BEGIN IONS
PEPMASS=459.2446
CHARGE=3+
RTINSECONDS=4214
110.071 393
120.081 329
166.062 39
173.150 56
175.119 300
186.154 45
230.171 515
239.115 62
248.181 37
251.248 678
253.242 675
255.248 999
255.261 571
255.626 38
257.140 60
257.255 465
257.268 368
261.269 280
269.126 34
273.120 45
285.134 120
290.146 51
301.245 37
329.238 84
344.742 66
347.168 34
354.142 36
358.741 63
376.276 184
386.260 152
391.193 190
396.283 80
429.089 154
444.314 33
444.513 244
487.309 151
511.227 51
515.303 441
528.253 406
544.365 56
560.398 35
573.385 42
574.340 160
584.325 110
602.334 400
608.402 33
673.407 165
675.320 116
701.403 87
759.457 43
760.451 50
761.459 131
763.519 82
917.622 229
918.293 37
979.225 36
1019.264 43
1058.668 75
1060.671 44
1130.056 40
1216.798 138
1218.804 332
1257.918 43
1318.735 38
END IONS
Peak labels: 175.119 = y(1) +R, 290.146 = y(2) +D, 391.193 = y(3) +T, 528.253 = y(4) +H, 675.320 = y(5) +F, 329.238 = b(1) +(+229.16)-V, 386.260 = b(2) +G, 515.303 = b(3) +E, 602.334 = b(4) +S, 701.403 = b(5) +V, 273.120 = y(2)-NH3, 511.227 = y(4)-NH3, 255.626 = y(4)-H2O²⁺, 584.325 = b(4)-H2O, 301.245 = a(1), 487.309 = a(3), 574.340 = a(4), 673.407 = a(5), 354.142 = int HTD, 110.071 = immonium H, 120.081 = immonium F, 230.171 = tag ion
First choice: (+229.16)-VGESVFHTDR - very high
Modified residues: a TMT 6/10/11-plex tag on the N-terminus | Chemical formula: C57[13C]4H95N16[15N]O19 | Calculated mass: 1374.7095 Da | Explained intensity: 38% | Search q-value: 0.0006 | Measured neutral mass: 1374.712 Da

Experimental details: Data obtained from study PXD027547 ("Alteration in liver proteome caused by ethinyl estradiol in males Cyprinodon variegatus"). The sample originates from Cyprinodon variegatus. Experimental condition: run type: fraction series; material: liver; sex: male; TMT mix: 5 ethinyl estradiol 100 ng/L pools and 5 solvent control (DMSO) pools; time: 7 days exposure. The peptides result from digestion with trypsin. The measurements were made on LTQ Orbitrap Elite.